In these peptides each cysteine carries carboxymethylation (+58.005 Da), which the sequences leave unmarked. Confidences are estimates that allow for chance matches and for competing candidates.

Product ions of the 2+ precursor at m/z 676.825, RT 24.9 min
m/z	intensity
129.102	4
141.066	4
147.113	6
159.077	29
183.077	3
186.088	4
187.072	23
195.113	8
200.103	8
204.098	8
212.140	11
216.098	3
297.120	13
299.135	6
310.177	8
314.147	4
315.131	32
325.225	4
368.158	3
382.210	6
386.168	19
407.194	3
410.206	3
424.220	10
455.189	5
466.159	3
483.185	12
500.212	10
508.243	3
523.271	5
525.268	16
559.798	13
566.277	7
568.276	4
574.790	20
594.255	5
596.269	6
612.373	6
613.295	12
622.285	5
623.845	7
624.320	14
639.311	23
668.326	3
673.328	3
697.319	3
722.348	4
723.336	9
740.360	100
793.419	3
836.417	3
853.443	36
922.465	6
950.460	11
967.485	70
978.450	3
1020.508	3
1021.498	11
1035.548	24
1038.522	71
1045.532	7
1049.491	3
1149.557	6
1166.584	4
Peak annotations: {"129.102": "y1-H2O", "147.113": "y1", "159.077": "a2", "186.088": "AN internal", "187.072": "b2", "200.103": "AQ internal", "216.098": "TN internal", "297.120": "b3-H2O", "310.177": "y2", "314.147": "QAN internal", "315.131": "b3", "368.158": "b4-H2O", "386.168": "b4", "407.194": "y3-NH3", "424.220": "y3", "483.185": "b5-NH3", "500.212": "b5", "508.243": "y4-NH3", "525.268": "y4", "574.790": "y10-H2O^2", "596.269": "b6-NH3", "613.295": "b6", "622.285": "y5-NH3", "639.311": "y5", "697.319": "b7-NH3", "722.348": "y6-H2O", "723.336": "y6-NH3", "740.360": "y6", "836.417": "y7-NH3", "853.443": "y7", "950.460": "y8-NH3", "967.485": "y8", "1020.508": "y9-H2O", "1021.498": "y9-NH3", "1038.522": "y9", "1149.557": "y10-NH3", "1166.584": "y10"}
Proposed sequence: DAQANITNTNYK
Confidence: 99%
Intensity explained: 78% | Cleavages seen: 10 of 11 | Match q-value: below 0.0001 | Measured neutral mass: 1351.635 Da | Order not shown by the fragments: D1-A2

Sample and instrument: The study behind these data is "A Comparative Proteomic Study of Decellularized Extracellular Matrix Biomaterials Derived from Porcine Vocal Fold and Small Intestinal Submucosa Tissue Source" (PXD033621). Organism(s): Sus scrofa. The sample: material: vocal fold; treatment: native (not decellularized). Digestion of the proteins employed trypsin. Spectra were acquired on Orbitrap Fusion.